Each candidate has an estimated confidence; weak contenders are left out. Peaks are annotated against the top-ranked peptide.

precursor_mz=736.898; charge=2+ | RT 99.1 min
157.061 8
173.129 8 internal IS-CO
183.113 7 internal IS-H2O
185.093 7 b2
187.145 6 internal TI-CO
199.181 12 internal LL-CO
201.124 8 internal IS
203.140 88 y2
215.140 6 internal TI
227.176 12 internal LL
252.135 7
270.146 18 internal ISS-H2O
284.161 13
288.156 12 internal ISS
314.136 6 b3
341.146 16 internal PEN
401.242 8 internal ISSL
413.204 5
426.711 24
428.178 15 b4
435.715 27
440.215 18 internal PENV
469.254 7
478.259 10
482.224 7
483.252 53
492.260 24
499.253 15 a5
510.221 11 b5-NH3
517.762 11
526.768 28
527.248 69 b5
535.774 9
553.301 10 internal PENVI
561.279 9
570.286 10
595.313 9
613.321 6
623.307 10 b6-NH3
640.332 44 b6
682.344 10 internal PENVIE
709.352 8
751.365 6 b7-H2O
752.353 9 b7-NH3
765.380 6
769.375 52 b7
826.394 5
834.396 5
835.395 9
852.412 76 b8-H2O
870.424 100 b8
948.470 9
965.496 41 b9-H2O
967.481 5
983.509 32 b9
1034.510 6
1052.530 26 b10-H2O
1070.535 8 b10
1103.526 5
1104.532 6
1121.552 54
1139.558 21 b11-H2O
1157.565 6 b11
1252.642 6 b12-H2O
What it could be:
1. SPENVIETISSLLA	confident
Modified residues: none
Chemical formula: C64H109N15O24
Share of listed intensity explained: 67%
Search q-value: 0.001
Observed mass: 1471.781 Da
Cleavage: one end was not made by the enzyme
Order taken from the database: S1-P2, L13-A14

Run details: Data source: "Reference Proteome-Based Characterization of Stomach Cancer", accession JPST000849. The sample analysed here came from Homo sapiens. Recorded for this sample: strain: SNU-16; material: cells; health: stomach cancer; fraction: fraction 6. Proteolysis was carried out with trypsin. Fragment spectra were generated by HCD and measured on Q Exactive.